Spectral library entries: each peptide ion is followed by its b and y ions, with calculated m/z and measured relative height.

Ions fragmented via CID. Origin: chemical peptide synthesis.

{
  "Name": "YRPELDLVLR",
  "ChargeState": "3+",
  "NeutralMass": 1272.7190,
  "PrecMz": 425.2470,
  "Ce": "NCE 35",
  "msms": {"175.119": [4, "y1"], "194.139": [2, "y3 2+"], "250.681": [14, "y4 2+"], "273.637": [1, "b4 2+"], "288.203": [63, "y2"], "308.195": [11, "y5 2+"], "320.172": [5, "b2"], "330.179": [19, "b5 2+"], "364.737": [4, "y6 2+"], "387.271": [100, "y3"], "417.224": [6, "b3"], "444.235": [52, "b7 2+"], "477.785": [6, "y8 2+"], "493.769": [44, "b8 2+"], "500.355": [26, "y4"], "546.267": [9, "b4"], "550.311": [5, "b9 2+"], "615.382": [17, "y5"], "659.351": [13, "b5"], "774.378": [19, "b6"], "887.462": [4, "b7"]}
}

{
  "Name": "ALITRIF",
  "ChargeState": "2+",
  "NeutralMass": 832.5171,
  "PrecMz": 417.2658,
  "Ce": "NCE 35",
  "msms": {"166.086": [12, "y1"], "185.128": [37, "b2"], "279.170": [3, "y2"], "298.213": [16, "b3"], "325.205": [20, "y5 2+"], "334.726": [4, "b6 2+"], "381.747": [3, "y6 2+"], "399.260": [7, "b4"], "435.271": [7, "y3"], "536.319": [40, "y4"], "555.361": [5, "b5"], "649.403": [100, "y5"], "668.445": [26, "b6"]}
}

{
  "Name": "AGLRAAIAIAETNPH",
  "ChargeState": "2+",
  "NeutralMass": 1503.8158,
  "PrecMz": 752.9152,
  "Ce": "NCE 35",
  "msms": {"253.130": [21, "y2"], "327.208": [1, "b7 2+"], "367.172": [2, "y3"], "398.251": [4, "b4"], "419.269": [2, "b9 2+"], "454.787": [2, "b10 2+"], "468.220": [9, "y4"], "469.288": [3, "b5"], "519.309": [3, "b11 2+"], "540.325": [4, "b6"], "569.833": [2, "b12 2+"], "597.263": [6, "y5"], "626.854": [2, "b13 2+"], "632.344": [2, "y12 2+"], "653.409": [15, "b7"], "668.300": [20, "y6"], "675.380": [7, "b14 2+"], "688.886": [4, "y13 2+"], "717.397": [2, "y14 2+"], "724.446": [19, "b8"], "781.384": [5, "y7"], "837.531": [42, "b9"], "852.421": [10, "y8"], "908.568": [17, "b10"], "965.505": [3, "y9"], "1036.542": [2, "y10"], "1037.610": [27, "b11"], "1107.579": [2, "y11"], "1138.658": [13, "b12"], "1252.701": [100, "b13"], "1349.754": [13, "b14"]}
}

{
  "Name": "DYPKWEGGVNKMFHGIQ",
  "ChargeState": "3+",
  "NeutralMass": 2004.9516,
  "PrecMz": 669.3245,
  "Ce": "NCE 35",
  "msms": {"260.160": [3, "y2"], "279.098": [6, "b2"], "317.182": [4, "y3"], "454.241": [10, "y4"], "487.747": [7, "y8 2+"], "504.245": [3, "b4"], "516.743": [1, "b9 2+"], "537.282": [3, "y9 2+"], "565.792": [4, "y10 2+"], "573.764": [7, "b10 2+"], "594.303": [23, "y11 2+"], "601.309": [10, "y5"], "637.812": [11, "b11 2+"], "658.824": [14, "y12 2+"], "690.325": [4, "b5"], "703.332": [4, "b12 2+"], "732.350": [14, "y6"], "751.864": [39, "y13 2+"], "776.866": [3, "b13 2+"], "815.912": [11, "y14 2+"], "819.367": [8, "b6"], "845.396": [39, "b14 2+"], "860.445": [7, "y7"], "864.438": [100, "y15 2+"], "873.906": [30, "b15 2+"], "876.389": [1, "b7"], "930.448": [87, "b16 2+"], "933.410": [4, "b8"], "974.488": [8, "y8"], "1032.479": [4, "b9"], "1146.521": [1, "b10"], "1187.599": [3, "y11"], "1274.616": [1, "b11"]}
}

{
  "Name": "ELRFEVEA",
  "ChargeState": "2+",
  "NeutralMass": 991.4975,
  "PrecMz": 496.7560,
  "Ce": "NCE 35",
  "msms": {"219.098": [4, "y2"], "243.134": [3, "b2"], "318.166": [4, "y3"], "338.177": [3, "b5 2+"], "387.711": [13, "b6 2+"], "399.235": [4, "b3"], "432.235": [3, "y7 2+"], "447.209": [13, "y4"], "452.232": [100, "b7 2+"], "675.346": [6, "b5"], "750.378": [4, "y6"], "774.414": [16, "b6"], "903.457": [6, "b7"]}
}

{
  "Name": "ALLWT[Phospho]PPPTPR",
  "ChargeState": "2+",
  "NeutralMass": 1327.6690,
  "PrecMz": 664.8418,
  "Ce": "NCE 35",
  "msms": {"272.172": [10, "y2"], "284.166": [2, "y5 2+"], "298.213": [9, "b3"], "332.692": [4, "y6 2+"], "373.219": [3, "y3"], "423.199": [2, "y7 2+"], "470.272": [11, "y4"], "484.292": [12, "b4"], "516.239": [14, "y8 2+"], "567.325": [100, "y5"], "572.781": [47, "y9 2+"], "629.323": [15, "y10 2+"], "762.359": [3, "b6"], "845.392": [20, "y7"], "859.411": [2, "b7"], "956.464": [2, "b8"], "1031.471": [19, "y8"], "1057.512": [6, "b9"], "1144.555": [5, "y9"], "1154.565": [2, "b10"]}
}

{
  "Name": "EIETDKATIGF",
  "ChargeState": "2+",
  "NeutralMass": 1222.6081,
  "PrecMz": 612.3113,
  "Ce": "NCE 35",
  "msms": {"223.108": [100, "y2"], "243.134": [18, "b2"], "336.192": [35, "y3"], "358.677": [3, "b6 2+"], "372.177": [9, "b3"], "376.203": [3, "y7 2+"], "426.727": [8, "y8 2+"], "437.239": [19, "y4"], "444.719": [4, "b8 2+"], "473.224": [17, "b4"], "491.248": [12, "y9 2+"], "501.261": [23, "b9 2+"], "508.277": [18, "y5"], "529.772": [95, "b10 2+"], "547.790": [19, "y10 2+"], "588.251": [12, "b5"], "636.372": [28, "y6"], "716.346": [9, "b6"], "751.398": [32, "y7"], "787.383": [9, "b7"], "852.446": [64, "y8"], "888.431": [28, "b8"], "981.489": [59, "y9"], "1001.515": [58, "b9"], "1058.536": [24, "b10"], "1094.573": [5, "y10"]}
}

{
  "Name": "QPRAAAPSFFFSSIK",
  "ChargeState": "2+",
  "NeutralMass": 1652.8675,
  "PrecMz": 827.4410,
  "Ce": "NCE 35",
  "msms": {"260.197": [6, "y2"], "346.696": [2, "b7 2+"], "347.229": [9, "y3"], "382.220": [4, "b3"], "390.212": [3, "b8 2+"], "434.261": [16, "y4"], "438.237": [2, "y7 2+"], "453.257": [5, "b4"], "463.746": [10, "b9 2+"], "481.753": [3, "y8 2+"], "524.294": [11, "b5"], "530.279": [2, "y9 2+"], "537.280": [34, "b10 2+"], "581.329": [22, "y5"], "595.331": [35, "b6"], "601.316": [35, "y11 2+"], "610.814": [31, "b11 2+"], "636.835": [15, "y12 2+"], "654.330": [13, "b12 2+"], "692.384": [6, "b7"], "697.846": [10, "b13 2+"], "714.885": [100, "y13 2+"], "728.398": [21, "y6"], "754.388": [62, "b14 2+"], "763.412": [42, "y14 2+"], "779.416": [8, "b8"], "875.466": [4, "y7"], "926.484": [29, "b9"], "962.498": [5, "y8"], "1059.551": [48, "y9"], "1073.553": [37, "b10"], "1130.588": [22, "y10"], "1201.625": [9, "y11"], "1220.621": [26, "b11"], "1272.662": [12, "y12"], "1307.653": [19, "b12"], "1394.685": [18, "b13"], "1428.763": [5, "y13"], "1507.769": [36, "b14"], "1525.816": [4, "y14"]}
}

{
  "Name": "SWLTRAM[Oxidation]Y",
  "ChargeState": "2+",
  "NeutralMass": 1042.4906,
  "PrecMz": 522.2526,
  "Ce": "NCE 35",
  "msms": {"182.081": [34, "y1"], "274.119": [71, "b2"], "329.117": [6, "y2"], "358.198": [1, "b6 2+"], "385.697": [5, "y6 2+"], "387.203": [16, "b3"], "400.154": [17, "y3"], "431.716": [58, "b7 2+"], "478.737": [6, "y7 2+"], "488.250": [7, "b4"], "556.255": [11, "y4"], "644.352": [15, "b5"], "657.302": [50, "y5"], "715.389": [9, "b6"], "770.387": [100, "y6"], "862.424": [59, "b7"]}
}

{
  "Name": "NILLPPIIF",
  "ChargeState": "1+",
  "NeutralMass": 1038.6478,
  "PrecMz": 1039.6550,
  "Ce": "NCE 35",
  "msms": {"454.302": [1, "b4"], "489.307": [2, "y4"], "586.360": [100, "y5"], "648.408": [1, "b6"], "699.444": [10, "y6"], "761.492": [12, "b7"], "812.528": [3, "y7"], "874.576": [39, "b8"]}
}

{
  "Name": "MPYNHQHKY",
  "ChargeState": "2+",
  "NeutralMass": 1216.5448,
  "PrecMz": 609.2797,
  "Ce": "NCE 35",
  "msms": {"310.176": [12, "y2"], "392.164": [7, "b3"], "413.701": [2, "y6 2+"], "447.235": [8, "y3"], "454.695": [4, "b7 2+"], "495.233": [10, "y7 2+"], "506.207": [4, "b4"], "518.743": [100, "b8 2+"], "543.759": [34, "y8 2+"], "575.294": [5, "y4"], "643.266": [7, "b5"], "712.353": [5, "y5"], "771.324": [7, "b6"], "826.395": [9, "y6"], "908.383": [16, "b7"], "989.459": [7, "y7"], "1086.512": [5, "y8"]}
}

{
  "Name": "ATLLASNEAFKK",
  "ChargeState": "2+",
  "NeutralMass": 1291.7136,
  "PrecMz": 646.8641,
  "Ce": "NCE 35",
  "msms": {"275.208": [6, "y2"], "286.176": [9, "b3"], "399.260": [11, "b4"], "422.276": [9, "y3"], "447.738": [9, "y8 2+"], "470.297": [7, "b5"], "493.313": [11, "y4"], "504.280": [30, "y9 2+"], "557.329": [2, "b6"], "560.822": [68, "y10 2+"], "573.811": [2, "b11 2+"], "611.346": [15, "y11 2+"], "622.356": [6, "y5"], "736.399": [17, "y6"], "800.415": [4, "b8"], "823.431": [77, "y7"], "871.452": [3, "b9"], "894.468": [100, "y8"], "1007.552": [29, "y9"], "1018.520": [4, "b10"], "1120.636": [5, "y10"], "1146.615": [4, "b11"]}
}

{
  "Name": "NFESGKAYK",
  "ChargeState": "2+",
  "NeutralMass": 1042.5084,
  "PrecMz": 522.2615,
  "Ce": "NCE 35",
  "msms": {"262.119": [24, "b2"], "310.176": [5, "y2"], "332.158": [2, "b6 2+"], "381.213": [10, "y3"], "391.161": [23, "b3"], "449.209": [3, "b8 2+"], "465.240": [42, "y8 2+"], "478.193": [4, "b4"], "509.308": [2, "y4"], "566.330": [13, "y5"], "653.362": [52, "y6"], "663.310": [3, "b6"], "734.347": [5, "b7"], "782.404": [100, "y7"], "897.410": [15, "b8"], "929.473": [3, "y8"]}
}

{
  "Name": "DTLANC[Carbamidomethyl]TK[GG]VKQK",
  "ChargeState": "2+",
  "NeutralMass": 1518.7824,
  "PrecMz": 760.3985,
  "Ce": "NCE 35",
  "msms": {"275.171": [15, "y2"], "330.166": [7, "b3"], "401.203": [9, "b4"], "403.266": [16, "y3"], "502.335": [15, "y4"], "503.279": [7, "y7 2+"], "515.246": [5, "b5"], "559.269": [1, "b9 2+"], "560.301": [25, "y8 2+"], "595.819": [47, "y9 2+"], "623.316": [3, "b10 2+"], "652.361": [45, "y10 2+"], "675.277": [8, "b6"], "687.346": [8, "b11 2+"], "702.885": [100, "y11 2+"], "744.473": [15, "y5"], "776.324": [2, "b7"], "845.520": [24, "y6"], "1005.551": [30, "y7"], "1018.462": [5, "b8"], "1117.531": [21, "b9"], "1119.594": [35, "y8"], "1190.631": [18, "y9"], "1245.626": [11, "b10"], "1303.715": [1, "y10"], "1373.684": [6, "b11"]}
}